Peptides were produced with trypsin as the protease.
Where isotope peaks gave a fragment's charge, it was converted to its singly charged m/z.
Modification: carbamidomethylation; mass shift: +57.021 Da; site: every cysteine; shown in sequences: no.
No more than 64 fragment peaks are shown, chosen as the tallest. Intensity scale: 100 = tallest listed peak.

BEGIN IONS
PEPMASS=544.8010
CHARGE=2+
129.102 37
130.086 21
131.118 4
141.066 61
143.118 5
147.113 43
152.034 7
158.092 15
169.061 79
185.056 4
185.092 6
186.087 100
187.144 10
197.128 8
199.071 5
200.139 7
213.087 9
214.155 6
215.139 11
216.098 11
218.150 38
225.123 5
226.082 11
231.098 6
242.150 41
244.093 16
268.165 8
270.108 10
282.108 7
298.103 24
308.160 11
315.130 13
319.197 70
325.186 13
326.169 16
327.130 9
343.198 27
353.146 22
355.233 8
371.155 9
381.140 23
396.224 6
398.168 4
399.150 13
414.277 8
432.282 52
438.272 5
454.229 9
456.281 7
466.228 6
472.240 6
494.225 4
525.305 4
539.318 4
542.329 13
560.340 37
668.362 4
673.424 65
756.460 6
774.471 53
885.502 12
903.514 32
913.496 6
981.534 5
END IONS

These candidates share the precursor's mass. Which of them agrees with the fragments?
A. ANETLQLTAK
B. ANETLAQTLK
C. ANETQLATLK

Option A: ANETLQLTAK. Number of matched b and y ions: 10 for A, 7 for B and 7 for C.

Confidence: high
Annotated peaks:
b2 186.087
b2-NH3 169.061
y3 319.197
y6 673.424
y7 774.471
y4 432.282
y1 147.113
internal-LQ 242.150
y2 218.150
y1-H2O 129.102
y5 560.340
y8 903.514
internal-TLQ 343.198
b3-NH3 298.103
y1-NH3 130.086
internal-NE 244.093
a2 158.092
b3 315.130
internal-TLQ-H2O 325.186
y5-H2O 542.329
b4-NH3 399.150
y8-H2O 885.502
internal-NE-H2O 226.082
internal-TL 215.139
internal-NE-CO 216.098
internal-TL-CO 187.144
internal-ET-H2O 213.087
internal-LQL 355.233
internal-TL-H2O 197.128
internal-TLQL 456.281
y2-H2O 200.139
y7-H2O 756.460
internal-ETLQ 472.240
internal-ET 231.098
internal-LQ-CO 214.155
b4-H2O 398.168